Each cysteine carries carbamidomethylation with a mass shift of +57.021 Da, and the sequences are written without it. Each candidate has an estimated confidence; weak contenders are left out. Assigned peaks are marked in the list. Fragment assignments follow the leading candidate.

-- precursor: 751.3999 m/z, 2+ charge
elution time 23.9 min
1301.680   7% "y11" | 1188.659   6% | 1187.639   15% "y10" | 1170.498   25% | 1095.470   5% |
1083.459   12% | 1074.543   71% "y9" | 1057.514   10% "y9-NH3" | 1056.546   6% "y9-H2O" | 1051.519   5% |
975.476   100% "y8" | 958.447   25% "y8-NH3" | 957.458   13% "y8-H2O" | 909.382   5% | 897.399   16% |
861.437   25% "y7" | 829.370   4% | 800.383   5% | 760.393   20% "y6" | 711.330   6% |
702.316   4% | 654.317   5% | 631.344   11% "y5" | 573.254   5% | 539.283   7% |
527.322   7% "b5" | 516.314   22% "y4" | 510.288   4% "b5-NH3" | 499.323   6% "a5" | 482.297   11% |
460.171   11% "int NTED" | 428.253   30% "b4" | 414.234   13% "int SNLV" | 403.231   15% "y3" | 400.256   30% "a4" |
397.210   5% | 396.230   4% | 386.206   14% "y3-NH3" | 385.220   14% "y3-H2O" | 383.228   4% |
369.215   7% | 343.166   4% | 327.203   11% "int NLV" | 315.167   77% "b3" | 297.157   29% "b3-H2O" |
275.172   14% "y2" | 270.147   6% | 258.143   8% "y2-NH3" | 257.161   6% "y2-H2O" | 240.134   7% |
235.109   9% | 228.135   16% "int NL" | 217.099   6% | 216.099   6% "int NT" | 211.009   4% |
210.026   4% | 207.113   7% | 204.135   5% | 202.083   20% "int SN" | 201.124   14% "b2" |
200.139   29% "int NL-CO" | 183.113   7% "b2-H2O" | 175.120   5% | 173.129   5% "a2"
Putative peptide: LSNLVNTEDIQQK (confident)
Modified residues: none; Formula: C63H108N18O24; Calculated monoisotopic mass: 1500.7784 Da; Bonds covered: 10 of 12; Residues the ladder does not order: L1-S2, Q12-K13
Probably mixed in: FSVSGEGEGDATYGK, charge 2, m/z 752.34; its peaks: y2 204.135, b2 235.109, y5 539.283, y6 654.317, y7 711.330, y9 897.399, y11 1083.459, y12 1170.498

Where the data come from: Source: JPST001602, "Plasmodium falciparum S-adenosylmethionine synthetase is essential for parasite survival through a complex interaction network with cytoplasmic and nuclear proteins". Sample conditions: organism: Plasmodium falciparum; strain: NF54; extract: streptavidin pull-down of biotinylated proteins; method: nanoLC-MS/MS Orbitrap Exploris 480 DDA positive mode. The enzyme used for digestion was trypsin. Fragmentation was carried out by HCD.